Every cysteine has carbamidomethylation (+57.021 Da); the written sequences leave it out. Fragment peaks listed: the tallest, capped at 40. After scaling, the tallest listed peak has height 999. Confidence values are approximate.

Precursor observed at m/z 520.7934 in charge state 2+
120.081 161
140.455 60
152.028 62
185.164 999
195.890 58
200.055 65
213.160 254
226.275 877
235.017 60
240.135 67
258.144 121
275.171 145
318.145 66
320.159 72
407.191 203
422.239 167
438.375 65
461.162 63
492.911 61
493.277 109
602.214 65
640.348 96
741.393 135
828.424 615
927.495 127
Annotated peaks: 275.171 -> y2 +QK; 422.239 -> y3 +F; 493.277 -> y4 +A; 640.348 -> y5 +F; 741.393 -> y6 +T; 828.424 -> y7 +S; 927.495 -> y8 +V; 213.160 -> b2 +IV; 258.144 -> y2-NH3; 185.164 -> a2; 320.159 -> int. TFA; 407.191 -> int. STFA; 120.081 -> imm. F
Assignment: IVSTFAFQK (0.99)
Modifications: none | Molecular formula: C50H77N11O13 | Theoretical neutral mass: 1039.5702 Da | Explained intensity: 67% | Bonds covered: 7 of 8 | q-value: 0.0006 | Species: Chlamydomonas reinhardtii | Neutral mass: 1039.572 Da | Order not fixed by the main ion series: Q8-K9

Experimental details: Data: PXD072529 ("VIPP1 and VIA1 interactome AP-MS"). Organisms in this study: Synechocystis sp. PCC 6803 and Chlamydomonas reinhardtii. The sample: extract: co-immunoprecipitation eluate, in-gel trypsin digest. For digestion, trypsin was used. Peptides were fragmented with HCD.